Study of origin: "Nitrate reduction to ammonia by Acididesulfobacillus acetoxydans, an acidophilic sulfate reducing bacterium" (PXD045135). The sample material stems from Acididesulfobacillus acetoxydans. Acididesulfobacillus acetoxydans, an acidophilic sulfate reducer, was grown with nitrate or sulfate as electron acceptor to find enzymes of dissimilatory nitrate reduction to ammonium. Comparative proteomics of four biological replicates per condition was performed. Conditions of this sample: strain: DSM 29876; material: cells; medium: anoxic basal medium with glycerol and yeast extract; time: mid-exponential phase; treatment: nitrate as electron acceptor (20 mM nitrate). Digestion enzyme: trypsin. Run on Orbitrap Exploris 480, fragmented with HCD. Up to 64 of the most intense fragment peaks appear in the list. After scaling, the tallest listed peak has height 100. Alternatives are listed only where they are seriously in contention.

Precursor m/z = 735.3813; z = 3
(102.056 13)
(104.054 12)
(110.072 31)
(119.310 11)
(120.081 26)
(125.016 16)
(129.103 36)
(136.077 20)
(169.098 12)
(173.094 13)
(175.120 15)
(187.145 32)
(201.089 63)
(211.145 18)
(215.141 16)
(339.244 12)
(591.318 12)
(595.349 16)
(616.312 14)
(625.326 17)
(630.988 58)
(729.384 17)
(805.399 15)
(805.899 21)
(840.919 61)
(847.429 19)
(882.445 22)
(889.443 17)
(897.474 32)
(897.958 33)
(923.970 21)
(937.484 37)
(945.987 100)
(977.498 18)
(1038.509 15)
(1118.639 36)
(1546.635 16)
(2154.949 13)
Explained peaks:
m/z 102.056: a1+
m/z 129.103: y1-H2O+
m/z 173.094: a2+
m/z 201.089: b2+
m/z 211.145: internal-LP
m/z 591.318: y6+
m/z 595.349: b6+
m/z 729.384: parent-H2O+++
m/z 805.399: y16++
m/z 805.899: y16++ iso1
m/z 840.919: y17++
m/z 847.429: y9+
m/z 897.474: y18++
m/z 937.484: y19-NH3++
m/z 945.987: y19++
Suggested sequence: EALPLALNGVDLIGQAQTGTGK, carrying a calcium ion in place of two protons (+37.947 Da) at an undetermined site
Probability correct: 0.40
Close rivals: none of these [0.60]
Neutral mass: 2203.122 Da